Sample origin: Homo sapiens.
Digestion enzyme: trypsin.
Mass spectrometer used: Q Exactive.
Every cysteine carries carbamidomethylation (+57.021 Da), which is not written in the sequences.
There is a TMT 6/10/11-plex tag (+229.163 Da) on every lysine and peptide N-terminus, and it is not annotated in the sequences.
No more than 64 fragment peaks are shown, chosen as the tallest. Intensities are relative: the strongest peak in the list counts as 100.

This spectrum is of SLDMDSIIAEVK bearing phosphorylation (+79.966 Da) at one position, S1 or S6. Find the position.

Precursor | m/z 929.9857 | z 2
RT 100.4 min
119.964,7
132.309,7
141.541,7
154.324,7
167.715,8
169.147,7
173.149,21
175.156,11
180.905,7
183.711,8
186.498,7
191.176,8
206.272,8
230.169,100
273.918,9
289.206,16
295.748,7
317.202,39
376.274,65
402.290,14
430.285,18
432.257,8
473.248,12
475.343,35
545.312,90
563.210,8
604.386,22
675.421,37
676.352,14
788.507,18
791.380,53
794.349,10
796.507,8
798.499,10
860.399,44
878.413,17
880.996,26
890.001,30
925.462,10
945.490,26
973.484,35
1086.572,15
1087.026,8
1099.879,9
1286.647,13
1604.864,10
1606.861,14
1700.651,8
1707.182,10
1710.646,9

The site that agrees with b1 at 317.202, b3 at 545.312 and b5 at 791.380 is S6 and not S1. It is on S6, making the peptide SLDMDS(ph)IIAEVK.

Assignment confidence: 99%
Matched peaks: 230.169: cleaved tag, 289.206: a1, 317.202: b1, 376.274: y1, 402.290: a2, 430.285: b2, 475.343: y2, 545.312: b3, 604.386: y3, 675.421: y4, 676.352: b4, 788.507: y5, 791.380: b5, 860.399: b6-H3PO4, 880.996: precursor-H3PO4^2, 973.484: b7-H3PO4, 1086.572: b8-H3PO4, 1286.647: b10-H3PO4